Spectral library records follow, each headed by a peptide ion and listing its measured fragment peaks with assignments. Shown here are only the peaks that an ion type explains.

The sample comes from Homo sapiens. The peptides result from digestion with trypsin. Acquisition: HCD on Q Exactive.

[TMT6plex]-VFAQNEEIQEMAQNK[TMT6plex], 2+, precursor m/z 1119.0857
- 230.170 [100] <tag ion>
- 258.109 [4] <internal QE>
- 301.244 [32] <a1>
- 329.239 [42] <b1>
- 373.136 [2] <internal NEE>
- 376.276 [22] <y1>
- 448.314 [8] <a2>
- 473.291 [2] <y2-NH3>
- 476.308 [34] <b2>
- 490.319 [21] <y2>
- 519.348 [7] <a3>
- 547.345 [24] <b3>
- 601.351 [6] <y3-NH3>
- 618.379 [14] <y3>
- 647.406 [8] <a4>
- 675.401 [15] <b4>
- 689.415 [17] <y4>
- 761.451 [4] <a5>
- 789.446 [12] <b5>
- 820.456 [13] <y5>
- 890.493 [4] <a6>
- 918.489 [15] <b6>
- 949.500 [11] <y6>
- 1019.534 [5] <a7>
- 1047.531 [26] <b7>
- 1059.549 [2] <y7-H2O>
- 1060.529 [8] <y7-NH3>
- 1077.556 [14] <y7>
- 1110.571 [7] <prec-NH3(2+)>
- 1111.075 [10] <prec-NH3(2+) 13C>
- 1160.620 [14] <b8>
- 1190.639 [5] <y8>
- 1288.671 [7] <b9>
- 1319.680 [5] <y9>
- 1417.714 [5] <b10>
- 1545.733 [2] <y11-NH3>
- 1548.759 [5] <b11>
- 1562.775 [5] <y11>
- 1673.812 [3] <y12-NH3>
Reliability: 99%

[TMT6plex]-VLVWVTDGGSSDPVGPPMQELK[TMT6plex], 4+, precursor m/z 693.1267
- 155.081 [11] <internal GP>
- 159.091 [28] <W immonium>
- 201.123 [4] <internal VT>
- 202.082 [5] <internal GGS>
- 217.082 [5] <internal TD>
- 230.170 [48] <tag ion>
- 301.244 [5] <a1>
- 317.110 [4] <internal DGGS>
- 329.239 [28] <b1>
- 376.276 [88] <y1>
- 442.322 [60] <b2>
- 489.360 [56] <y2>
- 513.396 [5] <a3>
- 536.307 [58] <y7(2+)>
- 541.391 [100] <b3>
- 618.400 [26] <y3>
- 699.475 [15] <a4>
- 727.470 [70] <b4>
- 729.436 [11] <y4-NH3>
- 746.461 [20] <y4>
- 826.537 [34] <b5>
- 877.497 [11] <y5>
- 974.553 [42] <y6>
- 1071.611 [13] <y7>
- 1128.623 [18] <y8>
- 1312.712 [4] <b11-H2O>
Reliability: 99%